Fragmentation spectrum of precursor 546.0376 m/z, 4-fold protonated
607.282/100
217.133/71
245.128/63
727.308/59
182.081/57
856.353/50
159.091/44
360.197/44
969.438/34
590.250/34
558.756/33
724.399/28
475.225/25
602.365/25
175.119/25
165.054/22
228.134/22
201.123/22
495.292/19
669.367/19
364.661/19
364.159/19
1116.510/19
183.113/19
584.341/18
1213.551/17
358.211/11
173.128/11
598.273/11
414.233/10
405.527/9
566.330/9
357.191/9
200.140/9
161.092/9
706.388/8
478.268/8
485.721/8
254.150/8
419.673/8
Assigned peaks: 175.119 y1 +R; 360.197 y3 +AN; 475.225 y4 +D; 590.250 y5 +D; 727.308 y6 +H; 364.159 y6 2+; 856.353 y7 +E; 969.438 y8 +L; 1116.510 y9 +F; 558.756 y9 2+; 1213.551 y10 +P; 607.282 y10 2+; 228.134 b2 +QV; 414.233 b4 +VS; 584.341 b6 +VA; 419.673 y7-H2O 2+; 598.273 y10-H2O 2+; 495.292 b5-H2O; 566.330 b6-H2O; 724.399 b8-H2O; 200.140 a2; 173.128 int. SL-CO; 183.113 int. SL-H2O; 201.123 int. SL; 217.133 int. PF-CO; 245.128 int. PF; 358.211 int. IPF
Peptide call: QVVSVAASLIPFLEHDDANR
Chance of being right: 99%
Next best: none
Calculated mass: 2180.1226 Da
Precursor mass error: -0.6 ppm
Matched intensity: 76%
Backbone bonds with an ion: 12 of 19
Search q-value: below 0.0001
Organism: Pseudomonas aeruginosa
Measured neutral mass: 2180.121 Da
Order not fixed by the main ion series: Q1-V2, V3-S4, V5-A6, A7-I10, A18-N19

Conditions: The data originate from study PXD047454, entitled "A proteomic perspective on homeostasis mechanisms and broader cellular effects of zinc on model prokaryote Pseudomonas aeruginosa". Sample origin: Pseudomonas aeruginosa PAO1. The protease used was trypsin. Acquisition was done on Q Exactive.